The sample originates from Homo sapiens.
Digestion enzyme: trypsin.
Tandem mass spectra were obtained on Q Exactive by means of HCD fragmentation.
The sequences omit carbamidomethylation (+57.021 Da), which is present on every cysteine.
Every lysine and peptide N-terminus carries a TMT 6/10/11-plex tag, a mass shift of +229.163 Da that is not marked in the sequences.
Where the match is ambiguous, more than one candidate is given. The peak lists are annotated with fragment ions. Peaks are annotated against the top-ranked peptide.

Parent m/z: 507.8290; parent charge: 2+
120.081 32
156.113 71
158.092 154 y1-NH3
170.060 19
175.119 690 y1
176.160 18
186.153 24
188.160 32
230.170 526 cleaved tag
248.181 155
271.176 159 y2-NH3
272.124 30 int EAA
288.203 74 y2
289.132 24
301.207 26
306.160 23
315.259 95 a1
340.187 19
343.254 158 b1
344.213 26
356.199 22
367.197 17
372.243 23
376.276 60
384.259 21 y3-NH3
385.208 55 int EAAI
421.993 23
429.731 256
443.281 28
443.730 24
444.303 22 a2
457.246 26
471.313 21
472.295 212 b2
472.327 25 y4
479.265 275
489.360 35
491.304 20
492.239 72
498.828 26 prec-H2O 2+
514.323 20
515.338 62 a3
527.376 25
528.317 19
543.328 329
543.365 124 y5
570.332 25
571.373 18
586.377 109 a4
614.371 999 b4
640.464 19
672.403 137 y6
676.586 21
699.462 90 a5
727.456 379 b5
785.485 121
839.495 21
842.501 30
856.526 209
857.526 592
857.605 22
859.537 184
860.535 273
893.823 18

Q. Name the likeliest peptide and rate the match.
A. LEAAILR [very strong, 98%]

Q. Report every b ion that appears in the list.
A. b1, b2, b4 and b5.

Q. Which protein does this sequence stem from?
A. Envoplakin (EVPL, Q92817), residues 1641 to 1647.